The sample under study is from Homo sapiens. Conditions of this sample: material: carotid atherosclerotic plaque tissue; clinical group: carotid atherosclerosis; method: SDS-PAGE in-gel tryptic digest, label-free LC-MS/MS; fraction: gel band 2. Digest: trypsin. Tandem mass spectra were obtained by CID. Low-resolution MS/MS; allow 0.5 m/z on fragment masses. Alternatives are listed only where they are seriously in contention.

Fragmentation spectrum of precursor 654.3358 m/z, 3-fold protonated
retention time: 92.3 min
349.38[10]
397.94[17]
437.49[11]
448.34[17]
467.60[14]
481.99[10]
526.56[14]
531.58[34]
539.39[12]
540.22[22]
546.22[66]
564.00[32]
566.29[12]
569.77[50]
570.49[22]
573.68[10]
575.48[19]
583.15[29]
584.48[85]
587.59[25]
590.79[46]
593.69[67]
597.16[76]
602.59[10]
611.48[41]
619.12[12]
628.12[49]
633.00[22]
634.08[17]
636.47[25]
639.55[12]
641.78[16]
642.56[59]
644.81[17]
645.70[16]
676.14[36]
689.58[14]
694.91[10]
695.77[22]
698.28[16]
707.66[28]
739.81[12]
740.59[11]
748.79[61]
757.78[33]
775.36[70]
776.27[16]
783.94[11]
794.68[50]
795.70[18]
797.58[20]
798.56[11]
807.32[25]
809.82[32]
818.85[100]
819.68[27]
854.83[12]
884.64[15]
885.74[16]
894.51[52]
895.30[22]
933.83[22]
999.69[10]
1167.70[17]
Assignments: 349.38 (y2), 397.94 (b7²⁺), 448.34 (y3), 481.99 (b9²⁺), 539.39 (b10²⁺), 583.15 (b11²⁺), 584.48 (y10²⁺), 602.59 (b12-H2O²⁺), 611.48 (y4), 628.12 (y11²⁺), 676.14 (b13²⁺), 689.58 (b6-H2O), 707.66 (b6), 757.78 (b14²⁺), 794.68 (b7), 795.70 (b7+i), 797.58 (y6), 798.56 (y6+i), 807.32 (b15²⁺), 884.64 (y7), 999.69 (y8), 1167.70 (y10)
Sequences that fit: {"LRLPQVSPADSGEYVC(cam)R(me)": 0.65, "LRLPQVSPADSGE(me)YVC(cam)R": 0.25}
Observed mass: 1959.986 Da